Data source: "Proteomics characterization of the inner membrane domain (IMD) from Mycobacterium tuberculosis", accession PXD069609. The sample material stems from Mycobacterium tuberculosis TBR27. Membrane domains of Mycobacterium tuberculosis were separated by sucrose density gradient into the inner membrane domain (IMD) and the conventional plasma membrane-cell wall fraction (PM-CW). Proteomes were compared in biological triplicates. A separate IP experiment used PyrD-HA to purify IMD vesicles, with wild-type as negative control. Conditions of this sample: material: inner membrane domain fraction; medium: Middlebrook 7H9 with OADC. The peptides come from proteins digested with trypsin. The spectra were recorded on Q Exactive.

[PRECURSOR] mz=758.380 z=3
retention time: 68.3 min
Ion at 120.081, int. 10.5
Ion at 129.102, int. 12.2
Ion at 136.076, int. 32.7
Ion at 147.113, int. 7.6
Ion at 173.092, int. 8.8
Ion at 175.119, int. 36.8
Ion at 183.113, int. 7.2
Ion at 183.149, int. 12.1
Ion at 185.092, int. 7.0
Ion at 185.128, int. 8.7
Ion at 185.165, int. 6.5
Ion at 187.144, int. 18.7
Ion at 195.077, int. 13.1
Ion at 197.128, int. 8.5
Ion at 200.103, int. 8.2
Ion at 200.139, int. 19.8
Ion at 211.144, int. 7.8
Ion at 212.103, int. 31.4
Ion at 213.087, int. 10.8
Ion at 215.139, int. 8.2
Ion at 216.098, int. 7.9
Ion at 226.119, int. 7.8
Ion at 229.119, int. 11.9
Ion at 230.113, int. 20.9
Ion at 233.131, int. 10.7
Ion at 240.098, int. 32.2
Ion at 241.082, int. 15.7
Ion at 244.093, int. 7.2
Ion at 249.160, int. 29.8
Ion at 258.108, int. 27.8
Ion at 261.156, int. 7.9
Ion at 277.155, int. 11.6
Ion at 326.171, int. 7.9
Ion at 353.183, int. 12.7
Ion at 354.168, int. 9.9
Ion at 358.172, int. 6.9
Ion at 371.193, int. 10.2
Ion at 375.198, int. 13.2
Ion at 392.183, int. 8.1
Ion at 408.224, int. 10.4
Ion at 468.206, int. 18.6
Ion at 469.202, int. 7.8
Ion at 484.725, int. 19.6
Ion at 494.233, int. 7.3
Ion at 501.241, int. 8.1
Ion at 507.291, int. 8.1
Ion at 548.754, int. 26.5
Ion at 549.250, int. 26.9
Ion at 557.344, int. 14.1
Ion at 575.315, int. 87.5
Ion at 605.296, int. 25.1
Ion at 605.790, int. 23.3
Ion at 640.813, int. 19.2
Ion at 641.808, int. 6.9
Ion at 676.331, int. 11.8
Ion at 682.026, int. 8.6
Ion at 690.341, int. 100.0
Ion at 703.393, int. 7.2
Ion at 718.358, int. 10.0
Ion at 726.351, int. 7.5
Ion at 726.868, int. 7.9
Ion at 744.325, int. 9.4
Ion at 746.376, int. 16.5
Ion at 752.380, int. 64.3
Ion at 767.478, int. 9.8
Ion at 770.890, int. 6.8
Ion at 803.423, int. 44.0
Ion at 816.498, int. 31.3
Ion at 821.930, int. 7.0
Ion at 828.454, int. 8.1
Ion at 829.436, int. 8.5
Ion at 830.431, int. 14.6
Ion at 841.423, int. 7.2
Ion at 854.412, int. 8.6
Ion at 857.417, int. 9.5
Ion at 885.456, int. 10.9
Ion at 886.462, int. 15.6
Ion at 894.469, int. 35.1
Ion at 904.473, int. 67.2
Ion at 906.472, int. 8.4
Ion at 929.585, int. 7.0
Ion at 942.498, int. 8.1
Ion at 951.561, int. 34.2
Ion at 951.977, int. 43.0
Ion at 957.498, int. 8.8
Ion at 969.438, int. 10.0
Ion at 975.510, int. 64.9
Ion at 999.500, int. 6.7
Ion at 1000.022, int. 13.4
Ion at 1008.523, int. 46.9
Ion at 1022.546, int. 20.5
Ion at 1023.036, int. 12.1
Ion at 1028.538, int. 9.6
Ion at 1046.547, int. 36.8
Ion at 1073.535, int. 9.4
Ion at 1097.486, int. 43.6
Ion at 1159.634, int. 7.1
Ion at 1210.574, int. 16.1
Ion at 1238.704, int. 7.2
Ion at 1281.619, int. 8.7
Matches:
1) QEIDQTRDQLAATIDSLAER (prob. 0.99)
PTMs: none
Calculated monoisotopic mass: 2272.1295 Da
Share of listed intensity explained: 65%
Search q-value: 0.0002
Residues whose order the peaks leave open: Q1-E2, T6-Q9, S16-L17, A18-E19
Marked peaks:
- internal AT, 173.092
- y1, 175.119
- internal LA, 185.128
- internal TI-CO, 187.144
- internal TI-H2O, 197.128
- internal TI, 215.139
- internal DQ-CO, 216.098
- internal ID, 229.119
- a2, 230.113
- b2-H2O, 240.098
- b2-NH3, 241.082
- internal DQ, 244.093
- b2, 258.108
- b3-H2O, 353.183
- b3-NH3, 354.168
- y3-NH3, 358.172
- b3, 371.193
- y3, 375.198
- b4-H2O, 468.206
- b4-H2O isotope, 469.202
- b8-H2O++, 484.725
- internal DQTR, 501.241
- b9-H2O++, 548.754
- b9-NH3++, 549.250
- y5, 575.315
- b10-H2O++, 605.296
- b10-NH3++, 605.790
- b11-H2O++, 640.813
- b12-H2O++, 676.331
- y6, 690.341
- precursor-H2O+++, 752.380
- y7, 803.423
- y15-NH3++, 821.930
- y15++, 830.431
- y16-H2O++, 885.456
- y8-H2O, 886.462
- y16++, 894.469
- y8, 904.473
- y17++, 951.977
- y9-H2O, 957.498
- y9, 975.510
- y18++, 1008.523
- y10-H2O, 1028.538
- y10, 1046.547
- b9-NH3, 1097.486
- y11, 1159.634
- b10-NH3, 1210.574